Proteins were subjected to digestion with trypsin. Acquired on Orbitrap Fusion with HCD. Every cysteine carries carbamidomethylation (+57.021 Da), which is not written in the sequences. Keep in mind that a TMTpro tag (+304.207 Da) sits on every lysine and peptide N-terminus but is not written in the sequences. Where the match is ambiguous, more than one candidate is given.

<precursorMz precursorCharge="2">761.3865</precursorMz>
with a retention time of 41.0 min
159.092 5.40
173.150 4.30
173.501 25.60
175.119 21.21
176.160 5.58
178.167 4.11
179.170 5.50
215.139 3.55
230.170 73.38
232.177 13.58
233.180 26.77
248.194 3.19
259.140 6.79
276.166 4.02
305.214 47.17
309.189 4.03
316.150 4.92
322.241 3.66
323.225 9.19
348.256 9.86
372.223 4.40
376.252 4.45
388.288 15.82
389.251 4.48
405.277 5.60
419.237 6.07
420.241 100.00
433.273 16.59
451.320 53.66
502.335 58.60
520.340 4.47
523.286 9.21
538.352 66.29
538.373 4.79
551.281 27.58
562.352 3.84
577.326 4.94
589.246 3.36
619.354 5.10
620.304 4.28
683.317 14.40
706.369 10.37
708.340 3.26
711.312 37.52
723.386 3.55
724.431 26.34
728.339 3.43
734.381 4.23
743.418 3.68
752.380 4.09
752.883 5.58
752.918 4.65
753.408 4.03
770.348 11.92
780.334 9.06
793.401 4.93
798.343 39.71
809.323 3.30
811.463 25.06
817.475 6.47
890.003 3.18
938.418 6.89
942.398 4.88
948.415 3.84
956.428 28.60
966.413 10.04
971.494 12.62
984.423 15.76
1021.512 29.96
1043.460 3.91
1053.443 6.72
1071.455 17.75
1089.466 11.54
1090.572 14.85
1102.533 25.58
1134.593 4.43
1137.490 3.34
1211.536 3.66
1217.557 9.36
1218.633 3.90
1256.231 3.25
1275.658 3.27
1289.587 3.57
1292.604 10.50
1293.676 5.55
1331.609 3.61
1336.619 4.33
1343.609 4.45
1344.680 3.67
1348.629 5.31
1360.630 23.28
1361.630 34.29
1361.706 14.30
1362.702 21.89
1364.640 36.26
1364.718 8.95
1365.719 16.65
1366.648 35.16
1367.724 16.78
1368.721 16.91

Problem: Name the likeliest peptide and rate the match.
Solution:
1) DMCSWSK [0.99]

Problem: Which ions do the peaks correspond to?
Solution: 159.092 [imm. W] | 305.214 [tag ion] | 420.241 [b1+] | 451.320 [y1+] | 520.340 [y2-H2O+] | 523.286 [a2+] | 538.352 [y2+] | 551.281 [b2+] | 683.317 [a3+] | 711.312 [b3+] | 724.431 [y3+] | 752.380 [p-H2O++] | 752.883 [p-H2O++ iso1] | 770.348 [a4+] | 780.334 [b4-H2O+] | 798.343 [b4+] | 811.463 [y4+] | 956.428 [a5+] | 966.413 [b5-H2O+] | 971.494 [y5+] | 984.423 [b5+] | 1043.460 [a6+] | 1053.443 [b6-H2O+] | 1071.455 [b6+] | 1102.533 [y6+]

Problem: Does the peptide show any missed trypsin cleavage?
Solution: Zero missed sites.

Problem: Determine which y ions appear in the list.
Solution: y1, y2, y3, y4, y5 and y6.